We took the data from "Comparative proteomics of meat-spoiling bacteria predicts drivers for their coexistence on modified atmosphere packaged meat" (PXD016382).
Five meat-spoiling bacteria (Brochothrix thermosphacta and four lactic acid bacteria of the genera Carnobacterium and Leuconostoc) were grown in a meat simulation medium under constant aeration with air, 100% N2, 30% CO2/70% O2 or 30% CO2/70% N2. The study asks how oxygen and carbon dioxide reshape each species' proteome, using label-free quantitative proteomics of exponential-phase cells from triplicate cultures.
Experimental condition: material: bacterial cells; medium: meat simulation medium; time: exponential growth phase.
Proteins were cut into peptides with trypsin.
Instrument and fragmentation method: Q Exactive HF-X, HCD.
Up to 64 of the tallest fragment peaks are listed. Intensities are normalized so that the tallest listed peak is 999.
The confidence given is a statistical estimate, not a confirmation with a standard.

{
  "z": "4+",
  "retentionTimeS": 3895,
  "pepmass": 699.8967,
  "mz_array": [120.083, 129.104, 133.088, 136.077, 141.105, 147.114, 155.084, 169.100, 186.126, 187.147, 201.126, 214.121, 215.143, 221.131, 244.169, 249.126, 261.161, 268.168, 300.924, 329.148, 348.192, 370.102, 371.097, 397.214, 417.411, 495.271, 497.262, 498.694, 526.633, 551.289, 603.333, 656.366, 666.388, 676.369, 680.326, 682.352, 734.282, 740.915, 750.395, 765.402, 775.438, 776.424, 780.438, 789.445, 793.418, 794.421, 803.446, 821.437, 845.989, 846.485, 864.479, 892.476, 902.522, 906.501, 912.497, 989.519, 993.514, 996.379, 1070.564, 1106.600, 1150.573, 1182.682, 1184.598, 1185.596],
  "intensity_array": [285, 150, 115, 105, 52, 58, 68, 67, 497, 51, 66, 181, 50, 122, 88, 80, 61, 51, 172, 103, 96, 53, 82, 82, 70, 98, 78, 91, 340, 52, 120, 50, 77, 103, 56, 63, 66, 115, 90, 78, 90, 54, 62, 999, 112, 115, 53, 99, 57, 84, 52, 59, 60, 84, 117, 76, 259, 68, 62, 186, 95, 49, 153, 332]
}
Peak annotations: 120.08 Imm-F, 129.10 y1-H2O, 147.11 y1, 261.16 y2, 268.17 int LPG, 348.19 y3, 397.21 int PGIE, 497.26 b9++, 526.63 y15+++, 676.37 y6, 740.92 y14++, 765.40 b7, 775.44 y7, 780.44 y15-H2O++, 789.45 y15++, 845.99 y16++, 846.49 y16++ isotope, 864.48 b8, 902.52 y17++, 912.50 y8, 993.51 b9, 1106.60 b10
Interpretation: VKDFGAFVEILPGIEGLVHVSQISNK
Match probability: 90%
Mods: none
Chemical formula: C129H206N32O37
Error: +12.7 ppm
Protein match: 30S ribosomal protein S1 (rpsA, A0AB35G0T7)
Position in protein: 293-318
Species: Leuconostoc gelidum
Observed mass: 2795.558 Da
Order not fixed by the main ion series: V1-F7, G13-V18, S21-I23
Looks chimeric with: NVDYLIEYGSPK/2 at m/z 699.36, with 214.12 b2, 244.17 y2, 329.15 b3, 551.29 y5, 793.42 y7, 906.50 y8, 1184.60 y10